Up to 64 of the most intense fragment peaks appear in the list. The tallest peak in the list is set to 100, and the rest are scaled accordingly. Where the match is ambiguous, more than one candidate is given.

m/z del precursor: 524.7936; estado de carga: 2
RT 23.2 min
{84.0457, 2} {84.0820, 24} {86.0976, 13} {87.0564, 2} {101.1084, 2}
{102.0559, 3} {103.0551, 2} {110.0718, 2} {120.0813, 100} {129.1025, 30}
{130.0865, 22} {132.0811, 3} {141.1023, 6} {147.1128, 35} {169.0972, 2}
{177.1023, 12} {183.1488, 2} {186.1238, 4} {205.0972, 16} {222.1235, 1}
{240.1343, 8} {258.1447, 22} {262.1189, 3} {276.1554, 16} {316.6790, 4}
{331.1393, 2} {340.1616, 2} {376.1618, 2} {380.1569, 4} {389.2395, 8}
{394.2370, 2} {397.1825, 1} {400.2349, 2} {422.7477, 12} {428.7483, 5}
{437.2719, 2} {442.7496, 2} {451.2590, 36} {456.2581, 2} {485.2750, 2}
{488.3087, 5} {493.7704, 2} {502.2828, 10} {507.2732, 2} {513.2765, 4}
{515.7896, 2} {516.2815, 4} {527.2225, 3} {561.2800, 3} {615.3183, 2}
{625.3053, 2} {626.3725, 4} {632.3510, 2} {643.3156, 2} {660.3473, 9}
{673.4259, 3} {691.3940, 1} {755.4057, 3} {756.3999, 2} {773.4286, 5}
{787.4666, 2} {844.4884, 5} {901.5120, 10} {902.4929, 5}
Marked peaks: 147.1128 (y1); 276.1554 (y2); 389.2395 (y3); 488.3087 (y4); 673.4259 (y5); 787.4666 (y6); 394.2370 (y6²⁺); 844.4884 (y7); 422.7477 (y7²⁺); 901.5120 (y8); 451.2590 (y8²⁺); 205.0972 (b2); 262.1189 (b3); 376.1618 (b4); 561.2800 (b5); 660.3473 (b6); 773.4286 (b7); 129.1025 (y1-H2O); 130.0865 (y1-NH3); 258.1447 (y2-H2O); 442.7496 (y8-NH3²⁺); 643.3156 (b6-NH3); 756.3999 (b7-NH3); 177.1023 (a2); 632.3510 (a6); 515.7896 (parent-H2O²⁺); 516.2815 (parent-NH3²⁺); 456.2581 (int(GNK(cam)V)); 84.0457 (immonium E-H2O); 84.0820 (immonium K-NH3); 86.0976 (immonium L/I); 87.0564 (immonium N); 101.1084 (immonium K); 102.0559 (immonium E); 120.0813 (immonium F)
Assignment: FGGNK(cam)VIEK
Est. probability: 90%
Alternatives: none close
Modified residues: carbamidomethylation on K5
Molecular formula: C47H77N13O14
Theoretical neutral mass: 1047.5713 Da
Cleavages seen: 8 of 8
Observed mass: 1047.573 Da
Order not fixed by the main ion series: none

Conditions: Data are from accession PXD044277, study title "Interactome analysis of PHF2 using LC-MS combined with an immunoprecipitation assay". The sample is from Homo sapiens. Conditions of this sample: strain: HepG2; material: cells; genotype: overexpression of Flag/SBP-tagged PHF2; extract: streptavidin affinity pull-down; treatment: bait: Flag/SBP-PHF2. Enzyme used for proteolysis: trypsin. The instrument in this experiment was Q Exactive; ions were fragmented by HCD.